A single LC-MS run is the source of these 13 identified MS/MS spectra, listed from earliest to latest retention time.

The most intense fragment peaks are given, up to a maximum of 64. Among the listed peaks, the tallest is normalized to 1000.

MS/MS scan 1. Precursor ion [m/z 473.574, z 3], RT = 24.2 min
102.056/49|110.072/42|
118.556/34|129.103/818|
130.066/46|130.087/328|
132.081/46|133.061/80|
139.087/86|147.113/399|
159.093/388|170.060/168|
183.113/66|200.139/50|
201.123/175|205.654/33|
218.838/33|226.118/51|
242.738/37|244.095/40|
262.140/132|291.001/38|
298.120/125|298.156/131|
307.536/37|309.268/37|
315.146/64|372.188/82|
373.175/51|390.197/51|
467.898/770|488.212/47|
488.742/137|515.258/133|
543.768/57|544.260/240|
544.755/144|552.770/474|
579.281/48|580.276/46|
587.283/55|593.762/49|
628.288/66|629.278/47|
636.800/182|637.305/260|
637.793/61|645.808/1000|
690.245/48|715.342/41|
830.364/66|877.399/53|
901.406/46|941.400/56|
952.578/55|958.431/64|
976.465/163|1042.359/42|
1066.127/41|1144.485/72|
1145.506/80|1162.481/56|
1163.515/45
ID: KWQVSREDQDK (confidence 99%)
Mods: none; Bonds covered: 7 of 10; Measured neutral mass: 1417.700 Da
Ions assigned:
| m/z | ion |
|---|---|
| 102.06 | immonium E |
| 129.10 | y1-H2O |
| 130.09 | y1-NH3 |
| 147.11 | y1 |
| 159.09 | immonium W |
| 262.14 | y2 |
| 298.16 | b2-NH3 |
| 315.15 | internal WQ |
| 372.19 | y3-H2O |
| 373.18 | y3-NH3 |
| 390.20 | y3 |
| 467.90 | p-NH3 3+ |
| 488.21 | internal SRED |
| 488.74 | y8 2+ |
| 515.26 | b8 2+ |
| 543.77 | y9-H2O 2+ |
| 544.26 | y9-NH3 2+ |
| 552.77 | y9 2+ |
| 579.28 | b9 2+ |
| 628.29 | b10-NH3 2+ |
| 636.80 | b10 2+ |
| 637.31 | y10-NH3 2+ |
| 645.81 | y10 2+ |
| 877.40 | y7 |
| 976.47 | y8 |

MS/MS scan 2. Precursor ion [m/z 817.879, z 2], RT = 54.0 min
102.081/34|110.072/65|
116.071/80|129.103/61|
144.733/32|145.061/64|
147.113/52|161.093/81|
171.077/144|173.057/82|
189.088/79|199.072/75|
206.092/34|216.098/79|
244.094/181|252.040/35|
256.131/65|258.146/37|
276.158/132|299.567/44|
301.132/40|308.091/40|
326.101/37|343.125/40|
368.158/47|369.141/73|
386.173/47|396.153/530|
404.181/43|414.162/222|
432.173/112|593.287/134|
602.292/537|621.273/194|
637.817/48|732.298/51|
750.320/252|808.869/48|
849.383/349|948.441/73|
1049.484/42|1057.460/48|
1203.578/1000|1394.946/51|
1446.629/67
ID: STN(+0.98)GAPGTVVESEEEK (confidence 99%)
Mods: deamidation on N3; Bonds covered: 9 of 15; Measured neutral mass: 1633.743 Da
Ions assigned:
| m/z | ion |
|---|---|
| 129.10 | y1-H2O |
| 145.06 | internal N(+0.98)G-CO |
| 147.11 | y1 |
| 161.09 | a2 |
| 171.08 | b2-H2O |
| 173.06 | internal N(+0.98)G |
| 189.09 | b2 |
| 244.09 | internal N(+0.98)GA |
| 256.13 | internal PGT |
| 258.15 | y2-H2O |
| 276.16 | y2 |
| 343.13 | b4-H2O |
| 404.18 | a5 |
| 414.16 | b5-H2O |
| 432.17 | b5 |
| 593.29 | y11-H2O 2+ |
| 602.29 | y11 2+ |
| 621.27 | y5 |
| 637.82 | y12 2+ |
| 732.30 | y6-H2O |
| 750.32 | y6 |
| 808.87 | p-H2O 2+ |
| 849.38 | y7 |
| 948.44 | y8 |
| 1203.58 | y11 |

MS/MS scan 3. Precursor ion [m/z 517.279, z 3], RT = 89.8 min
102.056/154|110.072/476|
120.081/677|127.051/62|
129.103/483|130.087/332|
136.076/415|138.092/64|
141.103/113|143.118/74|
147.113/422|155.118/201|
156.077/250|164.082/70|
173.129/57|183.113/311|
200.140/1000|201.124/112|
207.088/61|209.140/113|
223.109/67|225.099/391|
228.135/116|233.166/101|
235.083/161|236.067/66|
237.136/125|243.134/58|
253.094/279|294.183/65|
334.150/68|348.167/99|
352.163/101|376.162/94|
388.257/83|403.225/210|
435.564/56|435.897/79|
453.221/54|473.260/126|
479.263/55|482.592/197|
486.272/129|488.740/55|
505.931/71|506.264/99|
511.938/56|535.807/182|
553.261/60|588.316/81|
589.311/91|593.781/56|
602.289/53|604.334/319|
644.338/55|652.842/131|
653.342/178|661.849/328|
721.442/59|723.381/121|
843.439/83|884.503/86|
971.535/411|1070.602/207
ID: NLN(+0.98)HVSYGRLTFK (confidence 99%)
Mods: deamidation on N3; Bonds covered: 9 of 12; Measured neutral mass: 1548.815 Da
Ions assigned:
| m/z | ion |
|---|---|
| 110.07 | immonium H |
| 120.08 | immonium F |
| 129.10 | y1-H2O |
| 130.09 | y1-NH3 |
| 136.08 | immonium Y |
| 147.11 | y1 |
| 200.14 | a2 |
| 209.14 | internal HV-CO |
| 225.10 | internal N(+0.98)H-CO |
| 228.14 | b2 |
| 237.14 | internal HV |
| 253.09 | internal N(+0.98)H |
| 294.18 | y2 |
| 352.16 | internal N(+0.98)HV |
| 403.23 | y10 3+ |
| 479.26 | y12 3+ |
| 486.27 | y8 2+ |
| 535.81 | y9 2+ |
| 604.33 | y10 2+ |
| 652.84 | y11-H2O 2+ |
| 653.34 | y11-H2O 2+ isotope |
| 661.85 | y11 2+ |
| 721.44 | y6 |
| 884.50 | y7 |
| 971.54 | y8 |
| 1070.60 | y9 |

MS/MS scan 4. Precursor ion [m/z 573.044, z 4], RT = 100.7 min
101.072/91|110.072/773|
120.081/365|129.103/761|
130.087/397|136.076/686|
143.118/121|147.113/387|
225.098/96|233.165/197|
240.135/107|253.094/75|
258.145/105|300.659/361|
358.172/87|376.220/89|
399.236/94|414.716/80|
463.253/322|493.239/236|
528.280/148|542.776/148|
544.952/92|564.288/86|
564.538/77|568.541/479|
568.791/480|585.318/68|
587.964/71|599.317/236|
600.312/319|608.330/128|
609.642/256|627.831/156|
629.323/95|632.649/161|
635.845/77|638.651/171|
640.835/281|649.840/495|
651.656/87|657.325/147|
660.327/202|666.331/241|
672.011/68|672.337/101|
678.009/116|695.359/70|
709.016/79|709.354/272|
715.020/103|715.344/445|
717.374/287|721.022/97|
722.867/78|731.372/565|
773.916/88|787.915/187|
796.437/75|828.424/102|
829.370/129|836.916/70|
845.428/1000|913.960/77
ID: RLEEEGDRVITYLDHSTQK (confidence 99%)
Mods: none; Bonds covered: 15 of 18; Measured neutral mass: 2288.147 Da
Ions assigned:
| m/z | ion |
|---|---|
| 101.07 | immonium Q |
| 110.07 | immonium H |
| 129.10 | y1-H2O |
| 130.09 | y1-NH3 |
| 136.08 | immonium Y |
| 147.11 | y1 |
| 225.10 | internal HS |
| 253.09 | internal DH |
| 258.15 | y2-NH3 |
| 300.66 | y5 2+ |
| 358.17 | y6 2+ |
| 376.22 | y3 |
| 399.24 | b3 |
| 414.72 | y7 2+ |
| 463.25 | y4 |
| 493.24 | b8 2+ |
| 528.28 | b4 |
| 542.78 | b9 2+ |
| 544.95 | y14 3+ |
| 568.54 | p-H2O 4+ |
| 568.79 | p-NH3 4+ |
| 587.96 | y15 3+ |
| 599.32 | b10 2+ |
| 600.31 | y5 |
| 609.64 | b15 3+ |
| 629.32 | a5 |
| 638.65 | b16 3+ |
| 640.84 | b11-H2O 2+ |
| 649.84 | b11 2+ |
| 657.33 | b5 |
| 672.34 | b17 3+ |
| 715.02 | b18 3+ |
| 715.34 | y6 |
| 731.37 | b12 2+ |
| 787.92 | b13 2+ |
| 828.42 | y7 |
| 829.37 | b7 |
| 836.92 | b14-NH3 2+ |
| 845.43 | b14 2+ |
| 913.96 | b15 2+ |

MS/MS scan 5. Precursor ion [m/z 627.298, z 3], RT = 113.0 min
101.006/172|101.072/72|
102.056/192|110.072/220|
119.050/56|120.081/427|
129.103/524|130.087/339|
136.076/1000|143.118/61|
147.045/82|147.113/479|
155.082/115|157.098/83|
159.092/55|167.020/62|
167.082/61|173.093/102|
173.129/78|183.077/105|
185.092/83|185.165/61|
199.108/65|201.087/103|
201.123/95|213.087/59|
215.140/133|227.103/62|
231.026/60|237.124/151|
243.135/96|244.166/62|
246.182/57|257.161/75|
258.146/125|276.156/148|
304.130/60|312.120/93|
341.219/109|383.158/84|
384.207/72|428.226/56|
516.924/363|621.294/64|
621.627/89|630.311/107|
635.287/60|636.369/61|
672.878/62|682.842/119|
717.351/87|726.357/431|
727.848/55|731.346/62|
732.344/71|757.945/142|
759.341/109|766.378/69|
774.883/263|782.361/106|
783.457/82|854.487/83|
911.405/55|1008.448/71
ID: (-17.03)-QGYPSSRLPEFTEEEK (confidence 99%)
Mods: cyclisation to pyroglutamate on the N-terminus; Bonds covered: 10 of 15; Measured neutral mass: 1878.872 Da
Ions assigned:
| m/z | ion |
|---|---|
| 101.07 | immonium Q |
| 102.06 | immonium E |
| 120.08 | immonium F |
| 129.10 | y1-H2O |
| 130.09 | y1-NH3 |
| 136.08 | immonium Y |
| 147.11 | y1 |
| 157.10 | internal PS-CO |
| 167.08 | internal PS-H2O |
| 185.09 | internal PS |
| 199.11 | internal PE-CO |
| 227.10 | internal PE |
| 258.15 | y2-H2O |
| 276.16 | y2 |
| 304.13 | a3 |
| 428.23 | internal PSSR |
| 516.92 | y13 3+ |
| 621.29 | p-H2O 3+ |
| 621.63 | p-NH3 3+ |
| 630.31 | y10-H2O 2+ |
| 635.29 | y5 |
| 682.84 | y11 2+ |
| 717.35 | y12-H2O 2+ |
| 726.36 | y12 2+ |
| 731.35 | a7 |
| 759.34 | b7 |
| 766.38 | y13-NH3 2+ |
| 774.88 | y13 2+ |
| 782.36 | y6 |
| 911.41 | y7 |
| 1008.45 | y8 |

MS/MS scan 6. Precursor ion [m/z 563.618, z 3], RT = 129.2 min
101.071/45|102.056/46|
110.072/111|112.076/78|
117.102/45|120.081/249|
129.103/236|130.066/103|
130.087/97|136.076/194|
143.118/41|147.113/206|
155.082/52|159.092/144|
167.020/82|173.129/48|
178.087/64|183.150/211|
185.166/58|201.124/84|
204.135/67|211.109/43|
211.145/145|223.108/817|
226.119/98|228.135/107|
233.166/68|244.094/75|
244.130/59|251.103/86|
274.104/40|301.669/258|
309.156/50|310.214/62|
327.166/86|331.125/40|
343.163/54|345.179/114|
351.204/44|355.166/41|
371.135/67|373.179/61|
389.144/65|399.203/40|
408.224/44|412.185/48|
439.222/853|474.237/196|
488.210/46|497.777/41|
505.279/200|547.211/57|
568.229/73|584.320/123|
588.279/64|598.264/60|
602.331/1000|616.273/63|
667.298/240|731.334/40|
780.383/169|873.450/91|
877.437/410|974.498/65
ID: VQDSWVTN(+0.98)GVPPGFGK (confidence 99%)
Mods: deamidation on N8; Bonds covered: 11 of 15; Measured neutral mass: 1687.832 Da
Ions assigned:
| m/z | ion |
|---|---|
| 101.07 | immonium Q |
| 120.08 | immonium F |
| 129.10 | y1-H2O |
| 130.09 | y1-NH3 |
| 147.11 | y1 |
| 159.09 | immonium W |
| 204.14 | y2 |
| 211.11 | b2-NH3 |
| 228.14 | b2 |
| 274.10 | internal TN(+0.98)G |
| 301.67 | y6 2+ |
| 331.13 | internal QDS |
| 343.16 | b3 |
| 351.20 | y3 |
| 371.14 | internal DSW-H2O |
| 389.14 | internal DSW |
| 399.20 | internal PPGF |
| 408.22 | y4 |
| 412.19 | b4-H2O |
| 474.24 | internal SWVT |
| 505.28 | y5 |
| 588.28 | a5 |
| 598.26 | b5-H2O |
| 602.33 | y6 |
| 616.27 | b5 |
| 873.45 | y9 |
| 974.50 | y10 |

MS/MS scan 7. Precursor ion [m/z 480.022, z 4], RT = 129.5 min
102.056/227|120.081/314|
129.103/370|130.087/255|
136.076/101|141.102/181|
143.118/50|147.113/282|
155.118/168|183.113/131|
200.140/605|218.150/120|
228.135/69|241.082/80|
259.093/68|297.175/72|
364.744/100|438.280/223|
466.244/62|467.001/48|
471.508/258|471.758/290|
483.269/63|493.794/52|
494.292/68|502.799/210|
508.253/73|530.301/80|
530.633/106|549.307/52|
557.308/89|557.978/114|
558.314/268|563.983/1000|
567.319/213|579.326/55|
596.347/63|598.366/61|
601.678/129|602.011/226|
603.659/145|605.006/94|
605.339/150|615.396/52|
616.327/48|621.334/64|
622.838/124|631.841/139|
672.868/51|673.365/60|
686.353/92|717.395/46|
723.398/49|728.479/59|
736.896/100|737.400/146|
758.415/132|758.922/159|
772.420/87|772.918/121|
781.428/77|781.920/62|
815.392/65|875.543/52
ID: NITRGLEEEFIRIQAK (confidence 99%)
Mods: none; Bonds covered: 11 of 15; Measured neutral mass: 1916.059 Da
Ions assigned:
| m/z | ion |
|---|---|
| 102.06 | immonium E |
| 120.08 | immonium F |
| 129.10 | y1-H2O |
| 130.09 | y1-NH3 |
| 147.11 | y1 |
| 200.14 | a2 |
| 218.15 | y2 |
| 228.14 | b2 |
| 241.08 | internal EE-H2O |
| 259.09 | internal EE |
| 364.74 | y6 2+ |
| 438.28 | y7 2+ |
| 493.79 | y8-H2O 2+ |
| 502.80 | y8 2+ |
| 530.30 | y13 3+ |
| 530.63 | y13 3+ isotope |
| 558.31 | y9-H2O 2+ |
| 563.98 | y14 3+ |
| 567.32 | y9 2+ |
| 598.37 | y5-NH3 |
| 601.68 | y15 3+ |
| 602.01 | y15 3+ isotope |
| 615.40 | y5 |
| 622.84 | y10-H2O 2+ |
| 631.84 | y10 2+ |
| 728.48 | y6 |
| 875.54 | y7 |

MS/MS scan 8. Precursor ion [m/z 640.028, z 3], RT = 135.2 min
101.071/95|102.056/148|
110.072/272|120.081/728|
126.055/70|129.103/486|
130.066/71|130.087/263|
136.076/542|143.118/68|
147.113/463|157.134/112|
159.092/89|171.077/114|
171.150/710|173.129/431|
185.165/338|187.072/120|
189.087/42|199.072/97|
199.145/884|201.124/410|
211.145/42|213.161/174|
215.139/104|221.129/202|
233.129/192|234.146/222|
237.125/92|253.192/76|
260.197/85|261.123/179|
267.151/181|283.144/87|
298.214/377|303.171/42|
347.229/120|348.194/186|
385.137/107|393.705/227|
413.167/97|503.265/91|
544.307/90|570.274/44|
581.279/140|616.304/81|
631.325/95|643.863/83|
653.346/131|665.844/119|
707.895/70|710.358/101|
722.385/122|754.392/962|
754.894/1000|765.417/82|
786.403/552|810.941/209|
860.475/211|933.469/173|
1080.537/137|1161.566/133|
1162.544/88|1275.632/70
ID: VVVIPYVSSRENIDLSK (confidence 90%)
Mods: none; Bonds covered: 6 of 16; Measured neutral mass: 1917.062 Da
Ions assigned:
| m/z | ion |
|---|---|
| 102.06 | immonium E |
| 129.10 | y1-H2O |
| 130.09 | y1-NH3 |
| 136.08 | immonium Y |
| 147.11 | y1 |
| 171.15 | a2 |
| 199.15 | b2 |
| 234.15 | y2 |
| 298.21 | b3 |
| 347.23 | y3 |
| 754.39 | y13 2+ |
| 754.89 | y13 2+ isotope |
| 810.94 | y14 2+ |
| 860.48 | y15 2+ |

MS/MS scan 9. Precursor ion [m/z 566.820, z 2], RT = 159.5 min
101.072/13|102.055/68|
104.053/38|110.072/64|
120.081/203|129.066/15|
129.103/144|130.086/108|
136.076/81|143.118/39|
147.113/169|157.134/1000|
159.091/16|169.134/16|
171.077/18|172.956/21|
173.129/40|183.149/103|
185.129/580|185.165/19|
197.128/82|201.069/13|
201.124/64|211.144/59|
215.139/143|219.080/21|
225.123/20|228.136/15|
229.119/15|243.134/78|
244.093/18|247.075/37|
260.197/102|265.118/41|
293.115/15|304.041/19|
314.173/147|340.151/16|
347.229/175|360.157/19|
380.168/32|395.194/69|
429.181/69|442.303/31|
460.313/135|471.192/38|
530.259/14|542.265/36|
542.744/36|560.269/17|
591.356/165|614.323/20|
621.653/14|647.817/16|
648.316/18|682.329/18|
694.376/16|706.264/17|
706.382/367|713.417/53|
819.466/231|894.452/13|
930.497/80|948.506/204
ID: ALELN(+0.98)MLSLK (confidence 99%)
Mods: deamidation on N5; Bonds covered: 8 of 9; Measured neutral mass: 1131.625 Da
Ions assigned:
| m/z | ion |
|---|---|
| 102.06 | immonium E |
| 104.05 | immonium M |
| 129.10 | y1-H2O |
| 130.09 | y1-NH3 |
| 147.11 | y1 |
| 157.13 | a2 |
| 173.13 | internal LS-CO |
| 185.13 | b2 |
| 201.12 | internal LS |
| 215.14 | internal LE-CO |
| 219.08 | internal N(+0.98)M-CO |
| 225.12 | internal LE-H2O |
| 229.12 | internal LN(+0.98) |
| 243.13 | internal LE |
| 247.08 | internal N(+0.98)M |
| 260.20 | y2 |
| 314.17 | b3 |
| 347.23 | y3 |
| 360.16 | internal LN(+0.98)M |
| 442.30 | y4-H2O |
| 460.31 | y4 |
| 591.36 | y5 |
| 706.38 | y6 |
| 819.47 | y7 |
| 930.50 | y8-H2O |
| 948.51 | y8 |

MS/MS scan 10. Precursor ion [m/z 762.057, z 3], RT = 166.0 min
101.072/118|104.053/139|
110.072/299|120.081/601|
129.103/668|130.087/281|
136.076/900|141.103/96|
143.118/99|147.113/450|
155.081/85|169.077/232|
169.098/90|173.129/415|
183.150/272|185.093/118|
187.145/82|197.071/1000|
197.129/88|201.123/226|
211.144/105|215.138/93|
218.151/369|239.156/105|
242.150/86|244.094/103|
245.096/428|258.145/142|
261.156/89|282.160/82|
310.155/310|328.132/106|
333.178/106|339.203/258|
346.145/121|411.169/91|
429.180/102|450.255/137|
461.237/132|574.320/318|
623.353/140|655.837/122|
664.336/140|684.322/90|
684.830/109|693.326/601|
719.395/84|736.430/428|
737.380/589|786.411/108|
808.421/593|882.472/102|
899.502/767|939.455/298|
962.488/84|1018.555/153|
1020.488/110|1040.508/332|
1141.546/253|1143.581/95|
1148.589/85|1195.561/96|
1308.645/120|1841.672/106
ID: LPLQANVYPM(+15.99)TTMAYIQDAK (confidence 98%)
Mods: oxidation on M10; Bonds covered: 13 of 19; Measured neutral mass: 2283.149 Da
Ions assigned:
| m/z | ion |
|---|---|
| 101.07 | immonium Q |
| 104.05 | immonium M |
| 129.10 | y1-H2O |
| 130.09 | y1-NH3 |
| 136.08 | immonium Y |
| 147.11 | y1 |
| 183.15 | a2 |
| 201.12 | y2-NH3 |
| 211.14 | b2 |
| 218.15 | y2 |
| 242.15 | internal LQ |
| 244.09 | internal QD |
| 245.10 | internal PM(+15.99) |
| 328.13 | internal PM(+15.99)T-H2O |
| 333.18 | y3 |
| 339.20 | internal PLQ |
| 346.15 | internal PM(+15.99)T |
| 461.24 | y4 |
| 574.32 | y5 |
| 623.35 | internal PLQANV |
| 684.32 | y12-H2O 2+ |
| 693.33 | y12 2+ |
| 736.43 | b7 |
| 737.38 | y6 |
| 808.42 | y7 |
| 882.47 | b8-NH3 |
| 899.50 | b8 |
| 939.46 | y8 |
| 1040.51 | y9 |
| 1141.55 | y10 |
| 1143.58 | b10 |

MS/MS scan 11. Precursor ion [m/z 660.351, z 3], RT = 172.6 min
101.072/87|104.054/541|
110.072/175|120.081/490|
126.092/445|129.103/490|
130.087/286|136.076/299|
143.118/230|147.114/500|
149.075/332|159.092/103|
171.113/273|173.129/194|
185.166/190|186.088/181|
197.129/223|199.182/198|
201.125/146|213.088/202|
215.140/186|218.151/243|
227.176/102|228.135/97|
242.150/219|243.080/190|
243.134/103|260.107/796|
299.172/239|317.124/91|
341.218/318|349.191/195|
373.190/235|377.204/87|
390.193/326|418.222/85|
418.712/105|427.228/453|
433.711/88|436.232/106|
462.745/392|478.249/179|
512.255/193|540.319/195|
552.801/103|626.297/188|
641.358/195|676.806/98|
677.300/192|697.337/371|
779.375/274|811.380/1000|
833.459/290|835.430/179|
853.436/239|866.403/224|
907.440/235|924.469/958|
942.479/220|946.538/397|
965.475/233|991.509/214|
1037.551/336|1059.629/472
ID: (+42.01)-GLKQATETAILNANYMAK (confidence 98%)
Mods: acetylation on the N-terminus; Bonds covered: 13 of 17; Measured neutral mass: 1978.031 Da
Ions assigned:
| m/z | ion |
|---|---|
| 101.07 | immonium Q |
| 104.05 | immonium M |
| 129.10 | y1-H2O |
| 130.09 | y1-NH3 |
| 136.08 | immonium Y |
| 147.11 | y1 |
| 171.11 | b3 2+ |
| 186.09 | internal NA |
| 199.18 | internal IL-CO |
| 201.13 | y2-NH3 |
| 218.15 | y2 |
| 227.18 | internal IL |
| 228.14 | internal LN |
| 299.17 | internal LNA |
| 341.22 | b3 |
| 349.19 | y3 |
| 427.23 | b8-H2O 2+ |
| 436.23 | b8 2+ |
| 462.75 | b9-H2O 2+ |
| 512.26 | y4 |
| 540.32 | b5 |
| 626.30 | y5 |
| 641.36 | b6 |
| 697.34 | y6 |
| 811.38 | y7 |
| 853.44 | b8-H2O |
| 907.44 | y8-NH3 |
| 924.47 | y8 |
| 942.48 | b9 |
| 1037.55 | y9 |

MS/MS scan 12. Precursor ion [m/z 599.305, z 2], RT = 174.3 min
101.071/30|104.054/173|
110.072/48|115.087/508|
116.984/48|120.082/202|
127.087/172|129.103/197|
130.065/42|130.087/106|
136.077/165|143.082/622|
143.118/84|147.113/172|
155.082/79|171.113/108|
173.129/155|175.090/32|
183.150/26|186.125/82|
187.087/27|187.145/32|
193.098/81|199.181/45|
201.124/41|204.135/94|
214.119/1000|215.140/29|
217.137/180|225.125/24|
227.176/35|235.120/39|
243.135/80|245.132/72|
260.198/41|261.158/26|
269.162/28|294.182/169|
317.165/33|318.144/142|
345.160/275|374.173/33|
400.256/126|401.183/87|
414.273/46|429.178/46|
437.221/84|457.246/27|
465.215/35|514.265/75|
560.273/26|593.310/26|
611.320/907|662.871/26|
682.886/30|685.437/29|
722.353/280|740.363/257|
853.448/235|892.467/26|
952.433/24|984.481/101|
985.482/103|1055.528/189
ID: (+43.01)-VAMIEPGYFK (confidence 99%)
Mods: carbamylation on the N-terminus; Bonds covered: 9 of 9; Measured neutral mass: 1196.595 Da
Ions assigned:
| m/z | ion |
|---|---|
| 104.05 | immonium M |
| 115.09 | a1 |
| 120.08 | immonium F |
| 127.09 | internal PG-CO |
| 129.10 | y1-H2O |
| 130.09 | y1-NH3 |
| 136.08 | immonium Y |
| 143.08 | b1 |
| 147.11 | y1 |
| 155.08 | internal PG |
| 186.13 | a2 |
| 214.12 | b2 |
| 215.14 | internal IE-CO |
| 217.14 | internal MI-CO |
| 225.13 | internal IE-H2O |
| 243.14 | internal IE |
| 245.13 | internal MI |
| 294.18 | y2 |
| 317.17 | a3 |
| 318.14 | internal PGY |
| 345.16 | b3 |
| 374.17 | internal MIE |
| 457.25 | y3 |
| 465.22 | internal PGYF |
| 514.27 | y4 |
| 611.32 | y5 |
| 722.35 | y6-H2O |
| 740.36 | y6 |
| 853.45 | y7 |
| 984.48 | y8 |
| 985.48 | y8 isotope |
| 1055.53 | y9 |

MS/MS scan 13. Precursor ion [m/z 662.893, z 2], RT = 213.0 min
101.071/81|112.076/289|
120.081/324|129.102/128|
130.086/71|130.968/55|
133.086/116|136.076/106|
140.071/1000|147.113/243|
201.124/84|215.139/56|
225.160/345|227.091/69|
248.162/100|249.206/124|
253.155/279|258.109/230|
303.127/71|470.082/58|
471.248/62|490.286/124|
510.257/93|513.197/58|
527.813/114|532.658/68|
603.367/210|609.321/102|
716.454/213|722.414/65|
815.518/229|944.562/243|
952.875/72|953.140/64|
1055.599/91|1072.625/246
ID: (+42.01)-PIQEVIIELTK (confidence 99%)
Mods: acetylation on the N-terminus; Bonds covered: 9 of 10; Measured neutral mass: 1323.771 Da
Ions assigned:
| m/z | ion |
|---|---|
| 101.07 | immonium Q |
| 112.08 | a1 |
| 129.10 | y1-H2O |
| 130.09 | y1-NH3 |
| 140.07 | b1 |
| 147.11 | y1 |
| 215.14 | internal LT |
| 225.16 | a2 |
| 248.16 | y2 |
| 253.16 | b2 |
| 258.11 | internal QE |
| 490.29 | y4 |
| 510.26 | b4 |
| 527.81 | y9-H2O 2+ |
| 603.37 | y5 |
| 609.32 | b5 |
| 716.45 | y6 |
| 722.41 | b6 |
| 815.52 | y7 |
| 944.56 | y8 |
| 1055.60 | y9-NH3 |
| 1072.63 | y9 |

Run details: This sample is of Homo sapiens origin. Conditions of this sample: method: Q Exactive, LC-MS/MS. Protease used: trypsin. The peptide ions were fragmented by HCD.